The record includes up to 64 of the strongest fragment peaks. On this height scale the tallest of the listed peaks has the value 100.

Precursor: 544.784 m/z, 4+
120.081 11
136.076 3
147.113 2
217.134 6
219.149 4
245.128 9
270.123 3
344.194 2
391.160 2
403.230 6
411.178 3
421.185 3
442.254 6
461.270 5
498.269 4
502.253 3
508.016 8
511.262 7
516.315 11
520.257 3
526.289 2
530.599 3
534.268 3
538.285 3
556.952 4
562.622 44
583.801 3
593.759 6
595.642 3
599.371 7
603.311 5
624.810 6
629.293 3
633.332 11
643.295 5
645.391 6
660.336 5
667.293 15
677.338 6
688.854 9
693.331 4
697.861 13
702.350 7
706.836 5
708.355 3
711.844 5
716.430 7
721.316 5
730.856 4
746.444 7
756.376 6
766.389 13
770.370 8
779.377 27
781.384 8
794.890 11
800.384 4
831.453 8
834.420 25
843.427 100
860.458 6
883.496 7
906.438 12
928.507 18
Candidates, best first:
  FPFVPGHEVVGEVVAIGASVK + a calcium ion in place of two protons (+37.947 Da) (site open) (90%)
Protein match: Enoyl reductase (ER) domain-containing protein (PPAR00522_LOCUS15430, A0A7S0VAU5); Residues: 137-157
What each peak is:
147.113,y1
461.270,y5
645.391,y7
534.268,y11^2
697.861,y14^2
766.389,y15^2
511.262,y15^3
843.427,y17^2
562.622,y17^3
595.642,y18^3
508.016,y20^4
245.128,b2
583.801,b11^2
667.293,b12^2
688.854,y14-H2O^2
834.420,y17-H2O^2
217.134,a2
344.194,internal PFV
498.269,internal PFVPG
120.081,F immonium

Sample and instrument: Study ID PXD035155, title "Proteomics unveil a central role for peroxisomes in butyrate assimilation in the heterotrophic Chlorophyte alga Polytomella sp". In terms of species, the sample is from Polytomella sp. SAG 198.80. Experimental condition: strain: SAG 198.80; material: cells; medium: HBP medium with butyrate (1 gC/L); time: exponential growth phase. The digesting enzyme was trypsin. The instrument in this experiment was Q Exactive HF.